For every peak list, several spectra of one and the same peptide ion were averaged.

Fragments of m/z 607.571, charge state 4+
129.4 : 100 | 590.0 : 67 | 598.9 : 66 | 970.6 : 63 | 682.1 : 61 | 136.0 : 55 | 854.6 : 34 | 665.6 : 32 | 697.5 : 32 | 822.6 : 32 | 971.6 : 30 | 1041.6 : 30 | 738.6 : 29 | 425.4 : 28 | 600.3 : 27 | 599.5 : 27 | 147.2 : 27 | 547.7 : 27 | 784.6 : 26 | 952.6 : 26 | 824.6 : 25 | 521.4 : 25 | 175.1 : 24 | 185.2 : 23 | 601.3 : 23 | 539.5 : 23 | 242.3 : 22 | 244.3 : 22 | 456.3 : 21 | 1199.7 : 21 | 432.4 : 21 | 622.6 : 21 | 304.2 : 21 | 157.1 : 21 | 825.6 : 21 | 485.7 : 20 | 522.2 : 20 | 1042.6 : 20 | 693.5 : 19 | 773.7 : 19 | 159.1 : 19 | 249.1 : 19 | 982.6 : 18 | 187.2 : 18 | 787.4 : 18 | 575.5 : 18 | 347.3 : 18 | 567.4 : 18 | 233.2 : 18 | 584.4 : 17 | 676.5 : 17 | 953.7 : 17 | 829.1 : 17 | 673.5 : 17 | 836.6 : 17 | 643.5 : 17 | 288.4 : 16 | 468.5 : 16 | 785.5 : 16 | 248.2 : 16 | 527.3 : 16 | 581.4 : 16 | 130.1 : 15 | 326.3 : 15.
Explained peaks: 147.2 y1+, 248.2 y2+, 456.3 y4+, 584.4 y5+, 697.5 y6+, 784.6 y7+, 970.6 y9+, 1041.6 y10+, 521.4 y10++, 1199.7 y12+, 600.3 y12++, 682.1 y13++, 738.6 y14++, 824.6 y16++, 242.3 b2+, 567.4 b7+, 952.6 b11+, 822.6 b18++, 425.4 a5+, 539.5 a7+, 136.0 immonium Y, 785.5 y7+ iso1, 953.7 b11+ iso1, 971.6 y9+ iso1, 1042.6 y10+ iso1
Matches:
1) LKPGGGGVNTAIYSAAGESLQHATK: 99%
Modifications: none | Molecular formula: C105H171N31O35 | Calculated monoisotopic mass: 2426.2554 Da | Explained intensity: 43%

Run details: Sample organism: Zea mays. The peptide ions were fragmented by HCD. Low-resolution MS/MS; allow 0.5 m/z on fragment masses.